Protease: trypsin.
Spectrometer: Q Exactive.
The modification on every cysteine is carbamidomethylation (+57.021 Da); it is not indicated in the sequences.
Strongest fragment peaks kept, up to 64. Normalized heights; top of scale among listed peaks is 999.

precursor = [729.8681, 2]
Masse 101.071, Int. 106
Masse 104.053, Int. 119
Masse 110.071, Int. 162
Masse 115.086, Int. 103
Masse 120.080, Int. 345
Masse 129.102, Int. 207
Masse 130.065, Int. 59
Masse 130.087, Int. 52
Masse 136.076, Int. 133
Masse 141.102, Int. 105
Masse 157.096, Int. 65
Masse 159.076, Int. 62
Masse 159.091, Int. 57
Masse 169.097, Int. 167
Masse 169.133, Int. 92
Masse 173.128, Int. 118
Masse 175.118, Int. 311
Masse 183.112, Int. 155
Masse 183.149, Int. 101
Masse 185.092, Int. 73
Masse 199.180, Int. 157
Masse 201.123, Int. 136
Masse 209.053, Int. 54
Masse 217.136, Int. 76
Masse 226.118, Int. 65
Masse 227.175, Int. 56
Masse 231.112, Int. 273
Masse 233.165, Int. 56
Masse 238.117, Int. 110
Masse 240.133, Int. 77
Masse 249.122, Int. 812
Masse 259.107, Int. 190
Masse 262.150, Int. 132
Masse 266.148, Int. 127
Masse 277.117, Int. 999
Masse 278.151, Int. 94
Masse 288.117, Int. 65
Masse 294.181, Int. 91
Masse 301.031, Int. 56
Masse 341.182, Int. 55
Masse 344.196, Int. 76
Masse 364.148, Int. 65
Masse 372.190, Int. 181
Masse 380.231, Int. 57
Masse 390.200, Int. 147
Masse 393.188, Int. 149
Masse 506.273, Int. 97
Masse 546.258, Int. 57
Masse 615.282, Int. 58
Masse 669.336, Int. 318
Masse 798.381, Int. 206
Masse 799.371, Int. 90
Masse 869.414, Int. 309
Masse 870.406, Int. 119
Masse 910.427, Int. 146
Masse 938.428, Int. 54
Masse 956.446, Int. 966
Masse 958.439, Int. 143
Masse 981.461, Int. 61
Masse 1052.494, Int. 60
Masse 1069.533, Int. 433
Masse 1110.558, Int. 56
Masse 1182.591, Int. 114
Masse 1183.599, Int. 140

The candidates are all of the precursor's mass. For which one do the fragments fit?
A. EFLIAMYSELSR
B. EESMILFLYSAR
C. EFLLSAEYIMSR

C, sequence EFLLSAEYIMSR. b and y ion matches: 6 for A, 1 for B and 11 for C.

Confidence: 99%
Marked peaks:
mz,ion
175.118,y1 +R
262.150,y2 +S
393.188,y3 +M
506.273,y4 +I
669.336,y5 +Y
798.381,y6 +E
869.414,y7 +A
956.446,y8 +S
1069.533,y9 +L
277.117,b2 +EF
390.200,b3 +L
938.428,y8-H2O
1052.494,y9-NH3
259.107,b2-H2O
372.190,b3-H2O
249.122,a2
159.076,internal-SA
173.128,internal-LS-CO
183.112,internal-LS-H2O
199.180,internal-LL-CO
201.123,internal-LS
227.175,internal-LL
288.117,internal-SAE
364.148,internal-AEY
104.053,immonium M
120.080,immonium F
136.076,immonium Y